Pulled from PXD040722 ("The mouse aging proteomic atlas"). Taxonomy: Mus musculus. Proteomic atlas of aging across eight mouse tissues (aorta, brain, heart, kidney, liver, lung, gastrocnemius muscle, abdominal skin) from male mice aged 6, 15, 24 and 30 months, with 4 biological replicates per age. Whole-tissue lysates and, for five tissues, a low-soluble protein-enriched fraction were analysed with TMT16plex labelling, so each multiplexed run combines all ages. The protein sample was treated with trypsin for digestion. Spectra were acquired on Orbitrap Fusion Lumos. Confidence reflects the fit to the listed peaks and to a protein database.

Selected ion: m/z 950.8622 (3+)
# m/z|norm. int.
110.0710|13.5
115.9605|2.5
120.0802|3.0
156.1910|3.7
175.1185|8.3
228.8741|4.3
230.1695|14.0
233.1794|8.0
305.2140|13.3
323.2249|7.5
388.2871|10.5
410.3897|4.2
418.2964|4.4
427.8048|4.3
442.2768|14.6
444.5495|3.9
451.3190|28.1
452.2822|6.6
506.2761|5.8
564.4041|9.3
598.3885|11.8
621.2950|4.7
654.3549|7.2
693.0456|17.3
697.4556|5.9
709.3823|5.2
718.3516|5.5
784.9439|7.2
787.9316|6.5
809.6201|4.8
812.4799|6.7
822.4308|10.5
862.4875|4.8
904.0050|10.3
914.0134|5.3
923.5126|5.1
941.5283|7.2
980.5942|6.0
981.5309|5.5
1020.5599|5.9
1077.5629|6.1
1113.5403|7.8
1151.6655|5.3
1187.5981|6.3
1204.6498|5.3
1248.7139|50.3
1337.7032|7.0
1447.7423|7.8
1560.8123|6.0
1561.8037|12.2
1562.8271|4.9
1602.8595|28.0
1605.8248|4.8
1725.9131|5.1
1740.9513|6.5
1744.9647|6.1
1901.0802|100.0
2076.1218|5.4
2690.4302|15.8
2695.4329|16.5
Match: [TMTpro]-FQESTSEGK[TMTpro]PPLEDVFK[TMTpro] 99%
Modifications: a TMTpro tag on the N-terminus, a TMTpro tag on K9 and a TMTpro tag on K17
Calculated monoisotopic mass: 2849.5633 Da
Precursor mass error: +0.5 ppm
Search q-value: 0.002
From protein: RNA binding motif protein 6 (Rbm6, S4R1W5)
Organism: Mus musculus
Peak assignments: 120.0802 is imm(F), 305.2140 is cleaved tag, 451.3190 is y1, 452.2822 is b1, 598.3885 is y2, 697.4556 is y3, 709.3823 is b3, 812.4799 is y4, 923.5126 is y5-H2O, 941.5283 is y5, 1077.5629 is b14²⁺, 1113.5403 is b7, 1151.6655 is y7, 1248.7139 is y8, 1602.8595 is b9